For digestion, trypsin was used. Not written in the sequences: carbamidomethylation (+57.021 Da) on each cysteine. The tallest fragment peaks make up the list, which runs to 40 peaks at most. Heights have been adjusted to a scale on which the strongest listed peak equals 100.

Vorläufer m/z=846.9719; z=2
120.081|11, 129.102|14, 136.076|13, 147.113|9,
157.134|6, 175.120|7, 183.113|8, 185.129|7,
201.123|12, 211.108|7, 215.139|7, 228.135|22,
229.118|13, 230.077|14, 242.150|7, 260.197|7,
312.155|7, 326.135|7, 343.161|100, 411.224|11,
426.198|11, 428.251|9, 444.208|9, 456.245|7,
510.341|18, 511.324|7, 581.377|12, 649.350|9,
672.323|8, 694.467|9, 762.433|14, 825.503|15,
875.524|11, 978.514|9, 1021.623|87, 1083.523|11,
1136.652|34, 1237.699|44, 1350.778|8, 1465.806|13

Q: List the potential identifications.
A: INDLTDPVMLAHLLK 0.99

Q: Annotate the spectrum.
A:
| m/z | ion |
|---|---|
| 147.113 | y1 |
| 260.197 | y2 |
| 510.341 | y4 |
| 581.377 | y5 |
| 694.467 | y6 |
| 825.503 | y7 |
| 1021.623 | y9 |
| 1136.652 | y10 |
| 1237.699 | y11 |
| 1350.778 | y12 |
| 1465.806 | y13 |
| 228.135 | b2 |
| 343.161 | b3 |
| 456.245 | b4 |
| 672.323 | b6 |
| 129.102 | y1-H2O |
| 211.108 | b2-NH3 |
| 326.135 | b3-NH3 |
| 428.251 | a4 |
| 157.134 | int(LA-CO) |
| 185.129 | int(LA) |
| 201.123 | int(DL-CO) |
| 215.139 | int(LT) |
| 229.118 | int(DL) |
| 230.077 | int(ND) |
| 312.155 | int(DPV) |
| 444.208 | int(NDLT) |
| 649.350 | int(PVMLAH) |

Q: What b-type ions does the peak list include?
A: b2, b3, b4 and b6.

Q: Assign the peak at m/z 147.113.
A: The peak at m/z 147.113 is assigned to y1, which represents the last residue (K), charge 1+.